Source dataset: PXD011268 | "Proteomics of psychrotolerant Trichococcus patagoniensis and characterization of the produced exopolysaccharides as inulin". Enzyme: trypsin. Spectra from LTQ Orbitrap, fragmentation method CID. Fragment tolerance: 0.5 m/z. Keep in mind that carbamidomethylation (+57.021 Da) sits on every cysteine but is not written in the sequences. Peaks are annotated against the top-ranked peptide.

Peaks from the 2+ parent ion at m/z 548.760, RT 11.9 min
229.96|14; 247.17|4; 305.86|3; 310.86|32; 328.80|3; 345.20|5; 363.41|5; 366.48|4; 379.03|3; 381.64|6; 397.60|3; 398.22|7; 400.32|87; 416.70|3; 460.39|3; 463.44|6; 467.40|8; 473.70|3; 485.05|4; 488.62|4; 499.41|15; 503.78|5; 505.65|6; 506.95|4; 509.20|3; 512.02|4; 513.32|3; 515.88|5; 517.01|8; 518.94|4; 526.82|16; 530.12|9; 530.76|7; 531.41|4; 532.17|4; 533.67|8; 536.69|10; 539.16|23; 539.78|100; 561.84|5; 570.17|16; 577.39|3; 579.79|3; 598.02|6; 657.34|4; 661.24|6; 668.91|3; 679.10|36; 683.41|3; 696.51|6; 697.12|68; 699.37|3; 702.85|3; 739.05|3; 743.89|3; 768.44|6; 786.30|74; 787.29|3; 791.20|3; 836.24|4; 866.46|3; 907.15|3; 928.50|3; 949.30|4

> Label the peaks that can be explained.
400.32 y4; 499.41 y5; 570.17 y6; 699.37 y7; 786.30 y8; 310.86 b2; 526.82 b4; 598.02 b5; 697.12 b6; 679.10 b6-H2O; 539.78 prec-H2O^2+; 787.29 y8 isotope

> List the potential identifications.
YM[Oxidation]SEAVPAGR
Confidence in the match: 99%

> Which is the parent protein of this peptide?
Malonyl CoA-acyl carrier protein transacylase (C8U37_10976, A0A2T5IKG3), residues 117 to 126.

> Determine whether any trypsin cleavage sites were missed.
The peptide contains none.

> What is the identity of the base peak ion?
The ion at m/z 539.78 is prec-H2O^2+, corresponding to the whole peptide after loss of water.